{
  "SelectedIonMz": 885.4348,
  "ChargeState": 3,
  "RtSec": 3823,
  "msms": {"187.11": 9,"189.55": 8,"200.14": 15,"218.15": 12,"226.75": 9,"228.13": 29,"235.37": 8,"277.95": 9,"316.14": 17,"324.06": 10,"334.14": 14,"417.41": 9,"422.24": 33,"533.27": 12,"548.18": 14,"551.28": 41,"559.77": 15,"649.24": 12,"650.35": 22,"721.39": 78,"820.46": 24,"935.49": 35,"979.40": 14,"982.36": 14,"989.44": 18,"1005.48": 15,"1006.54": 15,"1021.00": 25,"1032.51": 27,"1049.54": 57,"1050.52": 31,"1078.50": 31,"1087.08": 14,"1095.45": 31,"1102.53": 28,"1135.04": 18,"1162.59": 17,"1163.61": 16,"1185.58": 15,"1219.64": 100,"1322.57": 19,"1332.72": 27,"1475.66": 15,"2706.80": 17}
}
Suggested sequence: VSM(+15.99)PGMM(+15.99)DTILNLGLNDVAVEGFAK
Certainty: tentative
Could also be: VSM(+15.99)PGM(+15.99)MDTILNLGLNDVAVEGFAK (tentative)
Organism: Anaerostipes caccae
Fragment annotation, assuming the first: y_2 (218.15); y_4 (422.24); y_5 (551.28); y_6 (650.35); y_7 (721.39); y_8 (820.46); y_9 (935.49); y_10 (1049.54); y_11 (1162.59); y_12 (1219.64); y_13 (1332.72); b_2 (187.11); b_3 (334.14); b_9 (982.36); b_10 (1095.45); b_12 (1322.57); y_2-H2O (200.14); y_5-H2O (533.27); y_10-NH3 (1032.51); b_3-H2O (316.14); b_14-NH3 (1475.66); int. LN (228.13); int. PGMM(+15.99)D (548.18)

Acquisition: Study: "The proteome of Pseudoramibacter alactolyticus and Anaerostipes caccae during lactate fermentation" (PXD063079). Species in the dataset: Anaerostipes caccae and Pseudoramibacter alactolyticus. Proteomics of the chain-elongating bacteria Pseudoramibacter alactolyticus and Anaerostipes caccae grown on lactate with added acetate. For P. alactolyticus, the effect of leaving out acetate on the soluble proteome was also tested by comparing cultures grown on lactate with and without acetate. For digestion, trypsin was used. Instrument: Q Exactive, HCD.